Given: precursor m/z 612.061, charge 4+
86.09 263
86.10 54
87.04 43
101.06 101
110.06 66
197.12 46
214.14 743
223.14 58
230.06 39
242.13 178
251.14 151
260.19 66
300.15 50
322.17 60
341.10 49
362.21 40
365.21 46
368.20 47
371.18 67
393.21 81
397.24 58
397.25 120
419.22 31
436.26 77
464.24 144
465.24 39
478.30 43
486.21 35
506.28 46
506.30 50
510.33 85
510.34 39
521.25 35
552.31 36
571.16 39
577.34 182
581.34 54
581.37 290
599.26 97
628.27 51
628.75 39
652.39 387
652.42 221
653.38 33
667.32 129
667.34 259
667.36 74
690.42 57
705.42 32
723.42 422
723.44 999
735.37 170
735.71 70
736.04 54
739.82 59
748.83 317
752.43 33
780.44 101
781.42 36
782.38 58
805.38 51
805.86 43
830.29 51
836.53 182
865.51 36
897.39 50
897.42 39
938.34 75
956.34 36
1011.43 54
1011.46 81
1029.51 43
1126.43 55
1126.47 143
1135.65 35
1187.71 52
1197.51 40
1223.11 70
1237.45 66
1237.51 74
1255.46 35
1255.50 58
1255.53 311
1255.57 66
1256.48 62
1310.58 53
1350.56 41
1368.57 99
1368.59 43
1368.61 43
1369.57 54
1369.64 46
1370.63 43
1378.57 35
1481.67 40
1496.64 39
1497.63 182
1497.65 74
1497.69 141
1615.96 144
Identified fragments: 260.19 is y2 | 397.25 is y3 | 510.33 is y4 | 581.37 is y5 | 652.39 is y6 | 723.44 is y7 | 362.21 is y7 2+ | 836.53 is y8 | 1135.65 is y11 | 1615.96 is y15 | 735.37 is y20 3+ | 242.13 is b2 | 371.18 is b3 | 486.21 is b4 | 830.29 is b7 | 464.24 is b8 2+ | 1197.51 is b10 | 599.26 is b10 2+ | 1310.58 is b11 | 1496.64 is b13 | 748.83 is b13 2+ | 805.38 is b14 2+ | 897.39 is b16 2+ | 705.42 is y7-H2O | 101.06 is a1 | 214.14 is a2 | 86.09 is imm(L/I) | 110.06 is imm(H)
Putative peptide: [Carbamidomethyl]-ALEDNDDPNRIADLIAAALHLK
Chance of being right: 75%
Runners-up: none close

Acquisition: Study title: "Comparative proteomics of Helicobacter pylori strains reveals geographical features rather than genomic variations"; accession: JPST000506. Digestion of the proteins employed trypsin. Low-resolution MS/MS; allow 0.5 m/z on fragment masses.